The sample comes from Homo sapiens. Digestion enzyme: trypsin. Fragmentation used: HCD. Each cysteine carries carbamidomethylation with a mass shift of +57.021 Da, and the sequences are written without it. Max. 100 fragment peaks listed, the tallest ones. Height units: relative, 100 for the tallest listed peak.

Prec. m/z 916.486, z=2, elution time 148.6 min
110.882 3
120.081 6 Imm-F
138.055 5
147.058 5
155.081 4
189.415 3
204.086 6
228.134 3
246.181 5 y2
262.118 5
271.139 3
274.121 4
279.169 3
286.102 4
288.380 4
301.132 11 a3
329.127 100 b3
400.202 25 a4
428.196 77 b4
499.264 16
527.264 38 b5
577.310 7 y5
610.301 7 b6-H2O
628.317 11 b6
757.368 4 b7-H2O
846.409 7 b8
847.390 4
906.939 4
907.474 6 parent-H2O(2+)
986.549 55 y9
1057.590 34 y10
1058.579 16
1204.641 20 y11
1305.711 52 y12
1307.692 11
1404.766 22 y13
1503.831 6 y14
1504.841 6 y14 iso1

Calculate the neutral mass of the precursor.
Taking the proton mass 1.00728 off the m/z and then multiplying by 2 gives 1830.957 Da.

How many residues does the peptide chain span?
The peptide is 17 residues long.

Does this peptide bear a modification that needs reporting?
Yes, the peptide has carbamylation on the N-terminus.

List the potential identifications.
[+43.0058]-PGMVVTFAPVNVTTEVK
Posterior probability: 99%